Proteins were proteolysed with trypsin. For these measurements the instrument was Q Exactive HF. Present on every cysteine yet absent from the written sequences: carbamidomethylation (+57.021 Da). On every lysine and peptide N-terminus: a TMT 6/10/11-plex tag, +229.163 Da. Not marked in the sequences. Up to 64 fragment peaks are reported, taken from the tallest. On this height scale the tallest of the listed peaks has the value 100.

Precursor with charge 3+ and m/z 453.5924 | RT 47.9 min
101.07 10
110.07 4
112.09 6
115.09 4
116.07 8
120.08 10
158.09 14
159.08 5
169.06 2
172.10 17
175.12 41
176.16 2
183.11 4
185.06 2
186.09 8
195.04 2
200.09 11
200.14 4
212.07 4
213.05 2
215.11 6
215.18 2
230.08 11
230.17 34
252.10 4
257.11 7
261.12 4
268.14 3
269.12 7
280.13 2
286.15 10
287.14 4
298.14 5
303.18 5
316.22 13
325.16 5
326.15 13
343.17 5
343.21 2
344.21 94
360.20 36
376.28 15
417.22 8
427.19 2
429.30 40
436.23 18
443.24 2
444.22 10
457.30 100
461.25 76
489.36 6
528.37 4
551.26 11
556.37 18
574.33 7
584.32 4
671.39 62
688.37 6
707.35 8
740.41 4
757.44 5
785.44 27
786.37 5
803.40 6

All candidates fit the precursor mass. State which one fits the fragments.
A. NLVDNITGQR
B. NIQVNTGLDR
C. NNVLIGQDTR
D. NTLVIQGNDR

Chosen: A (NLVDNITGQR). Count of matched b and y ions: 12 for A, 3 for B, 2 for C and 2 for D.

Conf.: 0.99
Fragment annotation: 175.12 y1, 303.18 y2, 360.20 y3, 461.25 y4, 574.33 y5, 688.37 y6, 803.40 y7, 344.21 b1, 457.30 b2, 556.37 b3, 671.39 b4, 785.44 b5, 158.09 y1-NH3, 286.15 y2-NH3, 343.17 y3-NH3, 443.24 y4-H2O, 444.22 y4-NH3, 786.37 y7-NH3, 316.22 a1, 429.30 a2, 528.37 a3, 757.44 a5, 159.08 int(TG), 186.09 int(GQ), 230.08 int(DN), 269.12 int(TGQ-H2O), 287.14 int(TGQ), 101.07 immonium Q, 112.09 immonium R-NH3, 230.17 tag ion